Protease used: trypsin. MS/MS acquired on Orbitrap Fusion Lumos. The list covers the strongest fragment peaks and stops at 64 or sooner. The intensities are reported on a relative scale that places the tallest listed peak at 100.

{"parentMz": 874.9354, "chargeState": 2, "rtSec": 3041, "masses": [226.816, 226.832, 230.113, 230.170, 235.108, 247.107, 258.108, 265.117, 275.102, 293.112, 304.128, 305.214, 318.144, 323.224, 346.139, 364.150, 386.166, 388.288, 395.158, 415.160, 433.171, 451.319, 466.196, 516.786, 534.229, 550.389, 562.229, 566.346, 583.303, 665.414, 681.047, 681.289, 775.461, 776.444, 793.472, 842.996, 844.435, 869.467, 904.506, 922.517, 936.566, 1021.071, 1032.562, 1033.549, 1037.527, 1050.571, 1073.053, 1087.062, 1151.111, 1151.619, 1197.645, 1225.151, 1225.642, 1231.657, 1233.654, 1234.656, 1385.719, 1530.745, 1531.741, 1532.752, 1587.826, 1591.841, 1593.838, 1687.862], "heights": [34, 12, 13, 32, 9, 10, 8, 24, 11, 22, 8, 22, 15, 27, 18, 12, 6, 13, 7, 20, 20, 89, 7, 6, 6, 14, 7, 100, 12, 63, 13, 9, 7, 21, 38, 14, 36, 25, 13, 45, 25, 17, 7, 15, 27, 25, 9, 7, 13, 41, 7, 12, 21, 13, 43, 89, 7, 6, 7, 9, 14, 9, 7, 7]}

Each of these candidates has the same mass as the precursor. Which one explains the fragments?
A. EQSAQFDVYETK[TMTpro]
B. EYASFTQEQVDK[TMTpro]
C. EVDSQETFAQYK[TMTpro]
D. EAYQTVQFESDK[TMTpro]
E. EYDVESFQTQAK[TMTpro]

EYASFTQEQVDK[TMTpro] (B). The b and y ions that match come to 2 for A, 10 for B, 1 for C, 4 for D and 2 for E.

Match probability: 99%
Assignments: 566.346 (y2), 451.319 (y1), 665.414 (y3), 922.517 (y5), 1151.619 (y7), 793.472 (y4), 1050.571 (y6), 265.117 (a2), 293.112 (b2), 305.214 (intact tag), 776.444 (y4-17), 433.171 (b4-18), 346.139 (b3-18), 1033.549 (y6-17), 230.113 (int. TQ), 904.506 (y5-18), 364.150 (b3), 275.102 (b2-18), 235.108 (int. YA), 681.289 (b6-18), 258.108 (int. QE), 1385.719 (y9), 1032.562 (y6-18), 775.461 (y4-18), 516.786 (y6-18^2+), 386.166 (int. QEQ)